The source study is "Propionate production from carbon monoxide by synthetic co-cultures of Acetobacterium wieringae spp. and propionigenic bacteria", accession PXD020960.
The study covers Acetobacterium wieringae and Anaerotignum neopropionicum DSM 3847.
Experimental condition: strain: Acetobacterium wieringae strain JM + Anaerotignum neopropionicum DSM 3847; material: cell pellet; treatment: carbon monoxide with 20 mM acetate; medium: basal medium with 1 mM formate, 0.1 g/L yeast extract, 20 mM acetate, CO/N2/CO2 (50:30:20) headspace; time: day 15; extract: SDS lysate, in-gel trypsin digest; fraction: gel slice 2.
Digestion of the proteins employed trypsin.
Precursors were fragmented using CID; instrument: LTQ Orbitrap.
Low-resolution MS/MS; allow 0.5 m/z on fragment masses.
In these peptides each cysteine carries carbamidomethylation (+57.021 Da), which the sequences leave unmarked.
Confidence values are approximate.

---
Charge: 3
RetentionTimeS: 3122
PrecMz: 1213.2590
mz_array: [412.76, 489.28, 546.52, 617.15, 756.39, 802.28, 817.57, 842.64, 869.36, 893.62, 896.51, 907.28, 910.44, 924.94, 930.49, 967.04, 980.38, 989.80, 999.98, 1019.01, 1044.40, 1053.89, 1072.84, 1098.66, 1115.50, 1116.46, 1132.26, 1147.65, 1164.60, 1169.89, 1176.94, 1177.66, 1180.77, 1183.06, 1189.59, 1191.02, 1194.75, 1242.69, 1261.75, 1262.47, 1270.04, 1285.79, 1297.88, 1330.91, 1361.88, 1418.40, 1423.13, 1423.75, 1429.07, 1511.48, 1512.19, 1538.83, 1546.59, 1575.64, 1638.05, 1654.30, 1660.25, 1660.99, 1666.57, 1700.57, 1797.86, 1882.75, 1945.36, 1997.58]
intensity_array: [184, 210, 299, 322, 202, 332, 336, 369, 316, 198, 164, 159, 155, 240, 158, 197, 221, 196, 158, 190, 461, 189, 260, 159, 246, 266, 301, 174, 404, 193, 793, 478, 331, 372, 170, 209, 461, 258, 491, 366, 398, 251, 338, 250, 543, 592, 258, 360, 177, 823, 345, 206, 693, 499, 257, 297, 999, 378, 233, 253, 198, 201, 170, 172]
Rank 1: LGFIGPM(ox)TGDAAIYGSSAEEGAQLAVAEINAAGGIDGK
Confidence: 90%
Formula: C157H249N41O56S; Theoretical neutral mass: 3636.7618 Da; Precursor error: -1.8 ppm; Bond coverage: 13 of 37; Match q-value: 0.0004; Observed mass: 3636.755 Da
Interpreted peaks: y(5) = 489.28, y(7) = 617.15, y(9) = 802.28, y(11) = 1044.40, y(12) = 1115.50, b(12) = 1147.65, b(24)^2 = 1176.94, y(25)^2 = 1189.59, b(26)^2 = 1261.75, y(14) = 1285.79, b(27)^2 = 1297.88, b(28)^2 = 1361.88, b(29)^2 = 1418.40, b(14) = 1423.75, b(31)^2 = 1511.48, b(32)^2 = 1546.59, y(33)^2 or b(33)^2 = 1575.64, b(35)^2 = 1660.25, y(35)^2 = 1660.99